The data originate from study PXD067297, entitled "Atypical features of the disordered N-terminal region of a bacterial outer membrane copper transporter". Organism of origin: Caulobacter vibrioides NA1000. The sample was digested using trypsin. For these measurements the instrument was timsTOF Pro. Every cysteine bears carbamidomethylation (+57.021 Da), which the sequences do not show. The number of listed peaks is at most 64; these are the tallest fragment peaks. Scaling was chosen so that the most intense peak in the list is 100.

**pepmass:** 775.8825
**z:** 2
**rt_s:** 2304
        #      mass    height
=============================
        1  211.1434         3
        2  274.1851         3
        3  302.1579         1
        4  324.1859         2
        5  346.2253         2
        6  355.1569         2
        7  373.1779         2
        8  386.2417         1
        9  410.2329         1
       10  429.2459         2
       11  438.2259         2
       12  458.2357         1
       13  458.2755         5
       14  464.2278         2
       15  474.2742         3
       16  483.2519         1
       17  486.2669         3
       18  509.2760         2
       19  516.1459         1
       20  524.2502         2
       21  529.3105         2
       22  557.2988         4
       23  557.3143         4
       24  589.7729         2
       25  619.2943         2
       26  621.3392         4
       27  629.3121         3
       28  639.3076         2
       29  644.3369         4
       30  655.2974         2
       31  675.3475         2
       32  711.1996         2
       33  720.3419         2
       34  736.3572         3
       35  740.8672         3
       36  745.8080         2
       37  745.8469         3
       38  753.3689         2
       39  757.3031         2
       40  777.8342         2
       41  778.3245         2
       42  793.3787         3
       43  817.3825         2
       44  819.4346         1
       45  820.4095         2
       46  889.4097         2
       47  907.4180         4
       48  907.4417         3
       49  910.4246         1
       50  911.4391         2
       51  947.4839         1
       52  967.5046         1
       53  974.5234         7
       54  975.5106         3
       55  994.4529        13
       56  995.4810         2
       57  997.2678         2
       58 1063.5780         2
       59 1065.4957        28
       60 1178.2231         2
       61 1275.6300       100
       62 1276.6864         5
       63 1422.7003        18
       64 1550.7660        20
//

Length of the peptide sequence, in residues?
15 residues.

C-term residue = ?
Arginine [R].

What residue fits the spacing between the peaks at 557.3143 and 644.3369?
Peak-to-peak difference 87.0226; matches serine (S), residue mass 87.0320.

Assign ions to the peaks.
274.1851 y2 +VR, 474.2742 y4 +EA, 621.3392 y5 +F, 736.3572 y6 +D, 793.3787 y7 +G, 907.4180 y8 +N, 994.4529 y9 +S, 1065.4957 y10 +A, 1275.6300 y12 +PI, 1422.7003 y13 +F, 373.1779 b4, 486.2669 b5 +I, 557.3143 b6 +A, 644.3369 b7 +S, 889.4097 y8-H2O, 524.2502 y10-H2O^2, 629.3121 y12-H2O^2, 458.2755 a5, 529.3105 a6, 211.1434 internal-PI, 429.2459 internal-FPIA, 483.2519 internal-PIASN

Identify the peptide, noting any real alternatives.
AGFPIASNGDFEAVR, 99%

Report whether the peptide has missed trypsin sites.
Missed sites: 0.

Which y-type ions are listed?
y2, y4, y5, y6, y7, y8, y9, y10, y12 and y13.